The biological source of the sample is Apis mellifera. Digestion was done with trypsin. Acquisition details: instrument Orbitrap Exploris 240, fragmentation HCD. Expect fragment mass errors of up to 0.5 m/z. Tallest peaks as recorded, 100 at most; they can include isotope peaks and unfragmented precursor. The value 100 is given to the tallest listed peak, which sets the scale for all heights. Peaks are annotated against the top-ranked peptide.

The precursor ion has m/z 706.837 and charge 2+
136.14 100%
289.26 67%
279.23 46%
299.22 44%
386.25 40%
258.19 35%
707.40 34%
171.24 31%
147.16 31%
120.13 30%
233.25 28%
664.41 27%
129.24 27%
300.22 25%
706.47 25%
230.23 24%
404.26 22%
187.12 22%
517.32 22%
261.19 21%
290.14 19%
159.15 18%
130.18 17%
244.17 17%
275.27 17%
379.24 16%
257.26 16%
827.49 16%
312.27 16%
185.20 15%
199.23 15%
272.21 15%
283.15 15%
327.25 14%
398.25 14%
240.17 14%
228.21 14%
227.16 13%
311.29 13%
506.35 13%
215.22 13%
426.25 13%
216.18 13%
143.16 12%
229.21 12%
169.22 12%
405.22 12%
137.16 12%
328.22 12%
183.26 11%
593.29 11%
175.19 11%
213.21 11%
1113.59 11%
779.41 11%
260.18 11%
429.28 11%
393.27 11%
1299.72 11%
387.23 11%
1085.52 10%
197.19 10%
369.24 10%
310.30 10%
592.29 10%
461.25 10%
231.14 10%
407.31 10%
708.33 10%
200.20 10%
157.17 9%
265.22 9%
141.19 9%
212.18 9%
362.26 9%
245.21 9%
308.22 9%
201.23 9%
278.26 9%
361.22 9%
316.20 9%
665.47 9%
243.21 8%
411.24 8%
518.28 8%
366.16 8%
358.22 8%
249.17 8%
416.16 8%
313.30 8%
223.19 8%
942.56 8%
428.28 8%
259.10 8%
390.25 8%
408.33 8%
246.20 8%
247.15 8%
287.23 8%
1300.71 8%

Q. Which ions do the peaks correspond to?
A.
mz,ion
147.16,y1 +K
275.27,y2 +Q
404.26,y3 +E
517.32,y4 +I
664.41,y5 +F
827.49,y6 +Y
942.56,y7 +D
1113.59,y9 +GN
1299.72,y11 +GE
171.24,b2 +IG
300.22,b3 +E
258.19,y2-NH3
386.25,y3-H2O
143.16,a2
272.21,a3
120.13,immonium F
136.14,immonium Y
518.28,y4 M+1
665.47,y5 M+1
1300.71,y11 M+1

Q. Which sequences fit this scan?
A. IGEGNDYFIEQK
Reliability: very high

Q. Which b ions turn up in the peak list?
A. b2 and b3.

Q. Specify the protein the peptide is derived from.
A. Neuroglian isoform X1 (411829, A0A7M7MKH7), residues 996 to 1007.

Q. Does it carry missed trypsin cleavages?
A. No, none.